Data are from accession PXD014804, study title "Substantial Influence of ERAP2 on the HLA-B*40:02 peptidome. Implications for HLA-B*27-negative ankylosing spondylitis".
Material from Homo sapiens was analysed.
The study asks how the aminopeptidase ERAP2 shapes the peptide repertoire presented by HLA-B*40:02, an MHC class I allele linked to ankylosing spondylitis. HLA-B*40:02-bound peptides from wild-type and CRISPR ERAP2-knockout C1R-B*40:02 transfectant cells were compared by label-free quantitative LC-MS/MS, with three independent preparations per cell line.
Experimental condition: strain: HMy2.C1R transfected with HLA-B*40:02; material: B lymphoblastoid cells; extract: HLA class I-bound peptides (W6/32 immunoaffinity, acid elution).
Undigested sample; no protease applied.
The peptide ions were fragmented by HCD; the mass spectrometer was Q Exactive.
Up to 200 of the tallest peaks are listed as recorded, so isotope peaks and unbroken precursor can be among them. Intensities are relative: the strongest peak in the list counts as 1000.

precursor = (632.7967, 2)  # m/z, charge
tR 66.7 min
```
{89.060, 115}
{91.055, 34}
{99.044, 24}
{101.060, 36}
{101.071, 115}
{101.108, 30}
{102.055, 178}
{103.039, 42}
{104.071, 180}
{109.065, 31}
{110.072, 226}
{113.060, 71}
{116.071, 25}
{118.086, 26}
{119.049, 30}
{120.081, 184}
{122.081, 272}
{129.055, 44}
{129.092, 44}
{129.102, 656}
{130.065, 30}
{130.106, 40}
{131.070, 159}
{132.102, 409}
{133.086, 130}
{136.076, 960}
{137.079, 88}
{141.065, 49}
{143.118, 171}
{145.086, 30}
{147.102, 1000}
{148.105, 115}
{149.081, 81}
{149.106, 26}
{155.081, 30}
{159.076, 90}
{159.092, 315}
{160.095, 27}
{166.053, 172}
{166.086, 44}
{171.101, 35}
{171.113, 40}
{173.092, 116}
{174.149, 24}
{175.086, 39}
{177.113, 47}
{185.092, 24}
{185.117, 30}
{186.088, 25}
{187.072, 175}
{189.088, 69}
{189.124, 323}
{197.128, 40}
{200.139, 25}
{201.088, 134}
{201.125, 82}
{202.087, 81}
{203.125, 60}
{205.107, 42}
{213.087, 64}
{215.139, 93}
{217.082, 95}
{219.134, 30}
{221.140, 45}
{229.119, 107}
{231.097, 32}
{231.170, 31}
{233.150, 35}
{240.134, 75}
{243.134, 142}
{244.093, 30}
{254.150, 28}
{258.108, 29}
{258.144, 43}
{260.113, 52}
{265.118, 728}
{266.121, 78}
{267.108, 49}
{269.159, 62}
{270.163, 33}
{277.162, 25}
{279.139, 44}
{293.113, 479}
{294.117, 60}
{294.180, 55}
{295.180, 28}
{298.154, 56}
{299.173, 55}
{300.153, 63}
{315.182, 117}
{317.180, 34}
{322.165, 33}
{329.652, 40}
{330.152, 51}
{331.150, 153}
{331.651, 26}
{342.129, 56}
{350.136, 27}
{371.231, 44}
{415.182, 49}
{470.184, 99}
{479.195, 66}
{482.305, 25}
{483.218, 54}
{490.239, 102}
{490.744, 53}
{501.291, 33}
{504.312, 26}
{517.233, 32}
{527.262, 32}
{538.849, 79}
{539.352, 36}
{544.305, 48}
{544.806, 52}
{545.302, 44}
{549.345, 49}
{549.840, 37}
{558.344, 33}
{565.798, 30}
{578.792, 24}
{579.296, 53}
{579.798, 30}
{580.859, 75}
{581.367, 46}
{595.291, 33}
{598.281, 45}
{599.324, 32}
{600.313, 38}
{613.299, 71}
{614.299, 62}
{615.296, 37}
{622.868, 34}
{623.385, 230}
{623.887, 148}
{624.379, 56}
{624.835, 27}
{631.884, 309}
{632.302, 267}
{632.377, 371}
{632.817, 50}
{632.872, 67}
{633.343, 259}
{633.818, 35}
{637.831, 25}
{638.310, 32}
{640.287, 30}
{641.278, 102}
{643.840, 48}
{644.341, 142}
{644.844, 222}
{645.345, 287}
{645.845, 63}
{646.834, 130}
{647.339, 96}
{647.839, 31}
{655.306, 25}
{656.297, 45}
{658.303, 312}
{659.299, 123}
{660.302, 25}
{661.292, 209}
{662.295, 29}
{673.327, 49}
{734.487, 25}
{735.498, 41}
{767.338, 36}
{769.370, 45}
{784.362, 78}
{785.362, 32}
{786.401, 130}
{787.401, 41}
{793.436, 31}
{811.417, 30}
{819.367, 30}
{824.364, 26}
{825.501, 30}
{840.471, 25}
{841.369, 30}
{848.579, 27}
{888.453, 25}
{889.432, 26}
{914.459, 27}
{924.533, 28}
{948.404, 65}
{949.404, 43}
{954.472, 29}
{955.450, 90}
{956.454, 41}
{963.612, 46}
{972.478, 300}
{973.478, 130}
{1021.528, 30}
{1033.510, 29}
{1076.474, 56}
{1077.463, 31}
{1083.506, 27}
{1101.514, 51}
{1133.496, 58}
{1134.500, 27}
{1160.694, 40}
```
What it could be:
1) YEWKPDEQGL (confidence 99%)
PTMs: none
Theoretical neutral mass: 1263.5772 Da
Cleavages seen: 8 of 9
Protein match: Transportin-1 (TNPO1, Q92973)
Protein positions: 11-20
Species: Homo sapiens
Measured neutral mass: 1263.579 Da
Annotated peaks:
- imm. Q, 101.07
- imm. K, 101.11
- imm. E, 102.06
- y1, 132.10
- imm. Y, 136.08
- imm. Y iso1, 137.08
- imm. W, 159.09
- imm. W iso1, 160.10
- y2-H2O, 171.11
- y2, 189.12
- a2, 265.12
- a2 iso1, 266.12
- b2, 293.11
- b2 iso1, 294.12
- y3-H2O, 299.17
- y3-NH3, 300.15
- y3, 317.18
- int PDE, 342.13
- b3, 479.20
- int WKPD, 527.26
- y6-H2O, 640.29
- y6-NH3, 641.28
- y6, 658.30
- y7-NH3, 769.37
- y7, 786.40
- y7 iso1, 787.40
- b6, 819.37
- b7, 948.40
- b7 iso1, 949.40
- y8-H2O, 954.47
- y8-NH3, 955.45
- y8-NH3 iso1, 956.45
- y8, 972.48
- y8 iso1, 973.48
- b8, 1076.47
- y9-H2O, 1083.51
- y9, 1101.51
- b9, 1133.50
- b9 iso1, 1134.50